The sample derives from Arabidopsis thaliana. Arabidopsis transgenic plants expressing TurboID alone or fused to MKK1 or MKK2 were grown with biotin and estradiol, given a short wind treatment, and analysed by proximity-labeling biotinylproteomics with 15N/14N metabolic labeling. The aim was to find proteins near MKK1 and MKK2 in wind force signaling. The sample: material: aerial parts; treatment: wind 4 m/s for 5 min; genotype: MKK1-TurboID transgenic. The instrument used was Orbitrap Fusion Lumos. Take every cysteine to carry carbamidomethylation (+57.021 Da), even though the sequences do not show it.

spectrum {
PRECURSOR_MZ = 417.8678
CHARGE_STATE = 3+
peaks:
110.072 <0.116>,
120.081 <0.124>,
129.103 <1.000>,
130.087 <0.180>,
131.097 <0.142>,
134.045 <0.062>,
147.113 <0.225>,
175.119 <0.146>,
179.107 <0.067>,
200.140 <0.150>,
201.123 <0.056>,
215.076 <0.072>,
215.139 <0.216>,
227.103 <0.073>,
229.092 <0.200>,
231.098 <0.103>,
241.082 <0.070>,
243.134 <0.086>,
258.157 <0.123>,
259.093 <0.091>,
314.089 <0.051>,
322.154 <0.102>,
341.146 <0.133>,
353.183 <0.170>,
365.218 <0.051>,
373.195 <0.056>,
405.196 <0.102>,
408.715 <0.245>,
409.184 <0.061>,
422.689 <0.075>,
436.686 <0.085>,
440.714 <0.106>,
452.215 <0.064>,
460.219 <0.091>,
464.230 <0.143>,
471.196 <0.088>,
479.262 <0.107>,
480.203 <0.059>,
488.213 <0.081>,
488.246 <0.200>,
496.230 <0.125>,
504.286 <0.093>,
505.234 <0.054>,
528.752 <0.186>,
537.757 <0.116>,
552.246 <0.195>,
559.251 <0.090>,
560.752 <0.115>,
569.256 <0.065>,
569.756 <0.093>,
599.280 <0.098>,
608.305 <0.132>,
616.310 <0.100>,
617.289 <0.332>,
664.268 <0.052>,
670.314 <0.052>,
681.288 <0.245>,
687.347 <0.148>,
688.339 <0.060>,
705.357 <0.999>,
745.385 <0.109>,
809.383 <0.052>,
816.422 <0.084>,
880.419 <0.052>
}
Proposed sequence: IEEAKETEM(ox)R
ID confidence: almost certain, 99%
Modified residues: oxidation on M9
Chemical formula: C50H86N14O21S
Calculated monoisotopic mass: 1250.5813 Da
Measured neutral mass: 1250.582 Da
Order taken from the database: T7-E8
Peak assignments: 175.119 [y1 +R], 322.154 [y2 +M(ox)], 552.246 [y4 +TE], 681.288 [y5 +E], 341.146 [y5²⁺], 809.383 [y6 +K], 405.196 [y6²⁺], 880.419 [y7 +A], 440.714 [y7²⁺], 505.234 [y8²⁺ +E], 569.756 [y9²⁺ +E], 243.134 [b2 +IE], 258.157 [y2-CH4SO], 488.246 [y4-CH4SO], 617.289 [y5-CH4SO], 745.385 [y6-CH4SO], 373.195 [y6-CH4SO²⁺], 816.422 [y7-CH4SO], 408.715 [y7-CH4SO²⁺], 496.230 [y8-H2O²⁺], 537.757 [y9-CH4SO²⁺], 560.752 [y9-H2O²⁺], 215.139 [a2]